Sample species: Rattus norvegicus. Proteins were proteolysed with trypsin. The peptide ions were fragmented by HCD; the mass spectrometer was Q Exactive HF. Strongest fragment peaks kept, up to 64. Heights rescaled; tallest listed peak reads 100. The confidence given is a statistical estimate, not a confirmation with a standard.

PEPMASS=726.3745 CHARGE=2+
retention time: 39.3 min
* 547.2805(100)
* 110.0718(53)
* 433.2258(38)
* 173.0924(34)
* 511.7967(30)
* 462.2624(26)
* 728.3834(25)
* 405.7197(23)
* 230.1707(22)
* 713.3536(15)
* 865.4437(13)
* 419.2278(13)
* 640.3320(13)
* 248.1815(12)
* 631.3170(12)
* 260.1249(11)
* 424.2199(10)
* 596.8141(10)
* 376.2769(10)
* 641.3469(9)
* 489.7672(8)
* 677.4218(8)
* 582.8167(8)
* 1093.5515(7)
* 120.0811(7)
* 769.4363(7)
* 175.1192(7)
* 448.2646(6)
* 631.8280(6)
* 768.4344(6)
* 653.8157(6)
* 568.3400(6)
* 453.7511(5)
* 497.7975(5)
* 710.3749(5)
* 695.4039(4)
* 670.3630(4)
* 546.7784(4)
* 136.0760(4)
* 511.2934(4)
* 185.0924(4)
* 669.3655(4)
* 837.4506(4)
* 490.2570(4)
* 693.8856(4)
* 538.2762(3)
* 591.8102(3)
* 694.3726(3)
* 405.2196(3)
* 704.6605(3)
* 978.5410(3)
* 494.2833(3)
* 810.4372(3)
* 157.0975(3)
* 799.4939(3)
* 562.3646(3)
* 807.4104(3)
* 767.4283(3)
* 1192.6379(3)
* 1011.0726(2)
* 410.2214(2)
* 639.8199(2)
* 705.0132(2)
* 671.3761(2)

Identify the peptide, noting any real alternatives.
1. [+229.1629]-TYFSHIDVSPG (0.99)

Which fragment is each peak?
110.0718 = imm. H, 120.0811 = imm. F, 136.0760 = imm. Y, 157.0975 = internal SP-CO, 173.0924 = y2+, 185.0924 = internal SP, 230.1707 = whole tag, 260.1249 = y3+, 424.2199 = b5-H2O++, 433.2258 = b5++, 489.7672 = b6++, 494.2833 = b2+, 538.2762 = b7-H2O++, 547.2805 = b7++, 596.8141 = b8++, 640.3320 = b9++, 641.3469 = b3+, 710.3749 = b4-H2O+, 728.3834 = b4+, 837.4506 = a5+, 865.4437 = b5+, 1093.5515 = b7+

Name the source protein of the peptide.
Hemoglobin subunit alpha-1/2 (Hba1, P01946), residues 42 to 52 (not unique: other genes encoding it, 5).